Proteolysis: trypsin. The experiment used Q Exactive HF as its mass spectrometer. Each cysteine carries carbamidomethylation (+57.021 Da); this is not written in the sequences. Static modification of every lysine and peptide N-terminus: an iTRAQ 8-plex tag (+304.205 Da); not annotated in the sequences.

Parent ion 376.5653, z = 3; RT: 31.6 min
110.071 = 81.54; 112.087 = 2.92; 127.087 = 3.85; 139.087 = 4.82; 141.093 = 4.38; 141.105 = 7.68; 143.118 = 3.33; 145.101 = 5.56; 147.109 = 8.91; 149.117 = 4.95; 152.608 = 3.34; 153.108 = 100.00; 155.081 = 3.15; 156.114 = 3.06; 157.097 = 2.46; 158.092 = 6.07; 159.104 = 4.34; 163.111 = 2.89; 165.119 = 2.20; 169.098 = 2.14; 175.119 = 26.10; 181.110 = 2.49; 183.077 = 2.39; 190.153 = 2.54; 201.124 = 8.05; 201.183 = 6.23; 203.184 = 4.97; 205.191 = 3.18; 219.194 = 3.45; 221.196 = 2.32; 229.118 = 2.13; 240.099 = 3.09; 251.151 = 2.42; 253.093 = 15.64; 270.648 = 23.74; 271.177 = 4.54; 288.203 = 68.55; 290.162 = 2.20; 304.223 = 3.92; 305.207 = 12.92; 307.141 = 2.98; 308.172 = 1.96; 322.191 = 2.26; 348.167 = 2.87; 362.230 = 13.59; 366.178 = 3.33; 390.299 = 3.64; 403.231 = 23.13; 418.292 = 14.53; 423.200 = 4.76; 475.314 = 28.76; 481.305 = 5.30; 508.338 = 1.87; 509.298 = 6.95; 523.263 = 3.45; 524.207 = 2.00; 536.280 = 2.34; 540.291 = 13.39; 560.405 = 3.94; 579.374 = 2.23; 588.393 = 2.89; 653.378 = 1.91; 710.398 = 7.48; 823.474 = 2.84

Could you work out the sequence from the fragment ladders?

Taking the precursor at m/z 376.5653 with its charge of 3+, we get a neutral mass of 1126.674 Da.

y series, C-terminal residue first, counted from water plus a proton (19.018):
y1 175.119: +156.101 = R
y2 288.203: +113.084 = L/I
y3 403.231: +115.028 = D
y4 540.291: +137.060 = H
y5 653.378: +113.087 = L/I
y6 710.398: +57.020 = G
What is left from the last y ion to MH+: 417.28 = L/I with the terminal +304.21

b ions in order from the N-terminus, measured from a proton (1.007):
b1 418.292: +417.285 = L/I with the terminal +304.21
b2 475.314: +57.022 = G
b3 588.393: +113.079 = L/I

The peptide in the match is IGLHDLR, at 1126.677 Da by calculation. The steps do not tell L from I, so the letters chosen there are not shown by the ladders.

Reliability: near certain, 99%
Peak identities: 110.071: imm H, 112.087: imm R-NH3, 158.092: y1-NH3, 175.119: y1, 201.124: internal DL-CO, 229.118: internal DL, 251.151: internal LH, 253.093: internal HD, 270.648: y4²⁺, 271.177: y2-NH3, 288.203: y2, 308.172: internal GLH, 366.178: internal LHD, 390.299: a1, 403.231: y3, 418.292: b1, 423.200: internal GLHD, 475.314: b2, 523.263: y4-NH3, 540.291: y4, 560.405: a3, 588.393: b3, 653.378: y5, 710.398: y6